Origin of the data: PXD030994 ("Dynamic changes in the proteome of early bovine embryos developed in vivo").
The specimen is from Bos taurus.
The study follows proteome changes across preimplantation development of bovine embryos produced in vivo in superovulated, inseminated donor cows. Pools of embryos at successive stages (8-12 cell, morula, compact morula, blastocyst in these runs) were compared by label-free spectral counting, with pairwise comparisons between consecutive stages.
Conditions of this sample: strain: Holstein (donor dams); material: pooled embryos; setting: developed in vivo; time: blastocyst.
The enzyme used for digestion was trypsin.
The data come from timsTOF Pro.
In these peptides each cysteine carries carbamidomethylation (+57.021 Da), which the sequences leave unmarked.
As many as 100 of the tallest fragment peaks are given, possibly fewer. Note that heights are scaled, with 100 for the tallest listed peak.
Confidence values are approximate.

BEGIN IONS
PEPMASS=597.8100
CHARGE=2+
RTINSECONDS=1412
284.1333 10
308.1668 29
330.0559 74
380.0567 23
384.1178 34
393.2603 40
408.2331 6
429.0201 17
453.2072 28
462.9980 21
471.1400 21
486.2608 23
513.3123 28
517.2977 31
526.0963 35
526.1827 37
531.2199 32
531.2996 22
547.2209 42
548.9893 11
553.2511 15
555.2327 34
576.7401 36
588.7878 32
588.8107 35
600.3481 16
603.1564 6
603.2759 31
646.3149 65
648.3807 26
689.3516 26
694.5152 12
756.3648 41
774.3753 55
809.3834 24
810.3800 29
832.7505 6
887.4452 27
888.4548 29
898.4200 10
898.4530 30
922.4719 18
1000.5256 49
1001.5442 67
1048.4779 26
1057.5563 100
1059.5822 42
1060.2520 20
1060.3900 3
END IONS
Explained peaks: 646.3149 (y6); 774.3753 (y7); 887.4452 (y8); 1000.5256 (y9); 1057.5563 (y10); 308.1668 (b3); 648.3807 (b6); 756.3648 (y7-H2O); 531.2996 (b5-H2O); 888.4548 (b9-NH3); 588.8107 (precursor-H2O^2+)
Candidate peptides:
1. HGILQVAGEDR | almost certain
Intensity explained: 32% | Bond coverage: 6 of 10 | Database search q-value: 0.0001 | Organism: Bos taurus | Observed mass: 1193.605 Da | Order not fixed by the main ion series: A7-R11